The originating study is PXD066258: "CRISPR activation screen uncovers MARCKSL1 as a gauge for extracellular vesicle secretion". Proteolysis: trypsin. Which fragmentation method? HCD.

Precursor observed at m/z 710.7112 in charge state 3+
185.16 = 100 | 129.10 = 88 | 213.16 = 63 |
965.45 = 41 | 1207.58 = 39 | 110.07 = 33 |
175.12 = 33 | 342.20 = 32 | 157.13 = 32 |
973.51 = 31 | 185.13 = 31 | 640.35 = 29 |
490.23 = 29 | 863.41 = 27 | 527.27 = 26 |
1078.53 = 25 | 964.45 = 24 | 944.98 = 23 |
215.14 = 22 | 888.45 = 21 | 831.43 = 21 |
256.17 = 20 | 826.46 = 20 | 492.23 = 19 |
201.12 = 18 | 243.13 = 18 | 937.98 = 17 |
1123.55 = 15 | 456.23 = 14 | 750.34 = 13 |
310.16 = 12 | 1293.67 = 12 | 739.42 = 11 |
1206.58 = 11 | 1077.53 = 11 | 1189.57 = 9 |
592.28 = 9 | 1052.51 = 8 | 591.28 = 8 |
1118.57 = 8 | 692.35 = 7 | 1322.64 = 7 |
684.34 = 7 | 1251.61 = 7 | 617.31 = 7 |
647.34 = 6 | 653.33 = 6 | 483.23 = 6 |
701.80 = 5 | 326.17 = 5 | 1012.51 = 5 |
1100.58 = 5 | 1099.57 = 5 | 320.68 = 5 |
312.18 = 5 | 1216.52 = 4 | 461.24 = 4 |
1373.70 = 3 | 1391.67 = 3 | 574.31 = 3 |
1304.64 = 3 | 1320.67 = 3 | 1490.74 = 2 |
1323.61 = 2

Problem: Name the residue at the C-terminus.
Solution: Arginine, written R.

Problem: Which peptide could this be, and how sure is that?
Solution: ALAVNPRDPPSWSVLAGHSR
Match confidence: almost certain

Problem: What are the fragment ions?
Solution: {"110.07": "immonium H", "157.13": "a2+", "175.12": "y1+", "185.13": "b2+", "256.17": "b3+", "320.68": "y6++", "456.23": "y4+", "527.27": "y5+", "640.35": "y6+", "647.34": "y12++", "739.42": "y7+", "826.46": "y8+", "831.43": "y15++", "888.45": "y16++", "937.98": "y17++", "973.51": "y18++", "1099.57": "y10+", "1100.58": "b11-H2O+", "1293.67": "y12+", "1373.70": "b13-H2O+", "1391.67": "y13-NH3+"}

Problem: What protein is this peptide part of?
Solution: Talin-1 (TLN1, Q9Y490), residues 1619 to 1638.

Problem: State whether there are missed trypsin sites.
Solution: 1 skipped, after R7.